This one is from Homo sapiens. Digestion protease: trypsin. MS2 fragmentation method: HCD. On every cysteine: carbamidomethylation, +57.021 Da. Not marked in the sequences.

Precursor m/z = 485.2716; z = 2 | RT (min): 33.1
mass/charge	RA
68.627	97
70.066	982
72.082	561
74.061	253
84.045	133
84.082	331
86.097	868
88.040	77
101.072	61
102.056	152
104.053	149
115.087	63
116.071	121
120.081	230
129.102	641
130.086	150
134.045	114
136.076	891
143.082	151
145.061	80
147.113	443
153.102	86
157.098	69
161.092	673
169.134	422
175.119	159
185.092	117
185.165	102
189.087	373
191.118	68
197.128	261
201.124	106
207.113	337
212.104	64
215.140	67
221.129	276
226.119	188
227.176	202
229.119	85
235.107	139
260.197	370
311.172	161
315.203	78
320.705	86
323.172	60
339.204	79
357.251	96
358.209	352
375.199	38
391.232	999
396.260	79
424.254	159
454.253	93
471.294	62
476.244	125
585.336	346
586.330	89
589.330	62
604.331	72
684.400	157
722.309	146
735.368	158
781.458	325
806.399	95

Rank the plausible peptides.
{"TSPVNLPNK": 0.99}

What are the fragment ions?
y1: 147.113
y3: 358.209
y4: 471.294
y5: 585.336
y6: 684.400
y7: 781.458
y7^2: 391.232
b2: 189.087
y1-H2O: 129.102
y1-NH3: 130.086
b8-NH3: 806.399
a1: 74.061
a2: 161.092
int. SP-CO: 157.098
int. PV-CO: 169.134
int. SP: 185.092
int. PV: 197.128
int. PN: 212.104
int. PVN: 311.172
int. PVNL: 424.254
imm P: 70.066
imm V: 72.082
imm K-NH3: 84.082
imm L/I: 86.097

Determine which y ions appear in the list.
y1, y3, y4, y5, y6 and y7.